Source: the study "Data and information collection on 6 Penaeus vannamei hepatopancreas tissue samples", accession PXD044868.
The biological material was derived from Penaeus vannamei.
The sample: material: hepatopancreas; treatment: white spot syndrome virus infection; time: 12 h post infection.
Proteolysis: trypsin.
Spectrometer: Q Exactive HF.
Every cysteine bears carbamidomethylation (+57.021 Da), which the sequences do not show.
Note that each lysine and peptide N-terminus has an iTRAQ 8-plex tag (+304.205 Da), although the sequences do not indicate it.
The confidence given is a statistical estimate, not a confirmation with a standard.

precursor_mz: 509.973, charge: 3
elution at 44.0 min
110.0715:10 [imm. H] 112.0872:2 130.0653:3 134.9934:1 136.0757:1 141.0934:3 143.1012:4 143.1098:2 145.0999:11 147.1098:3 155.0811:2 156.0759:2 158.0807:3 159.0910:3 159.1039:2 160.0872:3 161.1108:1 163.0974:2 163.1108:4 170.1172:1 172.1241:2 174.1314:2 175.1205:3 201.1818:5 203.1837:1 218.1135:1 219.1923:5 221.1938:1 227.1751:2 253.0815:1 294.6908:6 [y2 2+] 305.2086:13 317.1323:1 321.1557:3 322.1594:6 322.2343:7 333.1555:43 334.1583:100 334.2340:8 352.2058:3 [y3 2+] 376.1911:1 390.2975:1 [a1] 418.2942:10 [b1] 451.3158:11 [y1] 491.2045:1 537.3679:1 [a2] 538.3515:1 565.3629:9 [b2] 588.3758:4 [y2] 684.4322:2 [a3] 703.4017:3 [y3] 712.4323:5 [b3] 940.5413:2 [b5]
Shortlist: {"IFFIDHK": "firm"}
Modified residues: only the fixed ones | Explained intensity: 21% | Backbone bonds with an ion: 6 of 6 | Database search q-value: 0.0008 | From protein: HECT-type E3 ubiquitin transferase (C7M84_018393, A0A3R7M057) | Position in protein: 37-43 | Measured neutral mass: 1526.897 Da